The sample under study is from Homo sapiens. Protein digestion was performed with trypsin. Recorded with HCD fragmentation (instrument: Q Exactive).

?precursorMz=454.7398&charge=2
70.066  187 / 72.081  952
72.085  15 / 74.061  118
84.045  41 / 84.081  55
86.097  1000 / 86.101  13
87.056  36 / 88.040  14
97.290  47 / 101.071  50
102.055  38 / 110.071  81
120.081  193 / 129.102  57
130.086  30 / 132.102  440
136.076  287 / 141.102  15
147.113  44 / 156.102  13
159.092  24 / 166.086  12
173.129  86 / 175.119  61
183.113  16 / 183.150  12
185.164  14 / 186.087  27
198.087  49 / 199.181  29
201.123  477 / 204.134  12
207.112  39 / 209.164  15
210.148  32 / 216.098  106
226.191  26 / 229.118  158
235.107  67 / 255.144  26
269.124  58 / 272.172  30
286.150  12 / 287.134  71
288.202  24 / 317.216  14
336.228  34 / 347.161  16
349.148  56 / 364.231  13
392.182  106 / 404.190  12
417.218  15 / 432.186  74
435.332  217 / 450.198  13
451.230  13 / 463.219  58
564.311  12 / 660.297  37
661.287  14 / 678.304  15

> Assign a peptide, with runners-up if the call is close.
DLYANTVL, fairly high

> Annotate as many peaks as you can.
86.097 imm L/I | 72.081 imm V | 201.123 a2 | 132.102 y1 | 136.076 imm Y | 229.118 b2 | 74.061 imm T | 216.098 int NT | 392.182 b3 | 287.134 int ANT | 235.107 int YA | 269.124 int ANT-H2O | 463.219 b4 | 349.148 int YAN | 198.087 int NT-H2O | 207.112 int YA-CO | 660.297 b6-H2O | 87.056 imm N | 186.087 int AN | 678.304 b6 | 661.287 b6-NH3 | 88.040 a1 | 450.198 int YANT